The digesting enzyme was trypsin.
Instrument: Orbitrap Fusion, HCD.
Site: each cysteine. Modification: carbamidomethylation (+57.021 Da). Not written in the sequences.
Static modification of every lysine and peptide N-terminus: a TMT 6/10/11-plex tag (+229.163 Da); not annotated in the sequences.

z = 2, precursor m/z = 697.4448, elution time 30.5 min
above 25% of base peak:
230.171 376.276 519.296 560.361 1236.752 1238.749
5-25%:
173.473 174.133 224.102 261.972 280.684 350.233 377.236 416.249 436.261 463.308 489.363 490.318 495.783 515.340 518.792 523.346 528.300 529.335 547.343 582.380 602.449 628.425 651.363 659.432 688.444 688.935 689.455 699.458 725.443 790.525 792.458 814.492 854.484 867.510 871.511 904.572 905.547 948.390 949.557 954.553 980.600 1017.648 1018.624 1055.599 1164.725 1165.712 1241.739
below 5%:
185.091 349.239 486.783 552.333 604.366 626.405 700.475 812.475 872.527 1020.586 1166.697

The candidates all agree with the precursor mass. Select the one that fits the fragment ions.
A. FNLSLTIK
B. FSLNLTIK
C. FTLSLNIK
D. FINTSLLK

The answer is D.

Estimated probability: 99%
Ions assigned: 376.276 (y1 +K), 489.363 (y2 +L), 602.449 (y3 +L), 790.525 (y5 +TS), 904.572 (y6 +N), 1017.648 (y7 +I), 377.236 (b1 +F), 490.318 (b2 +I), 604.366 (b3 +N), 792.458 (b5 +TS), 905.547 (b6 +L), 1018.624 (b7 +L), 349.239 (a1), 688.444 (precursor-H2O^2+), 688.935 (precursor-NH3^2+), 230.171 (whole tag)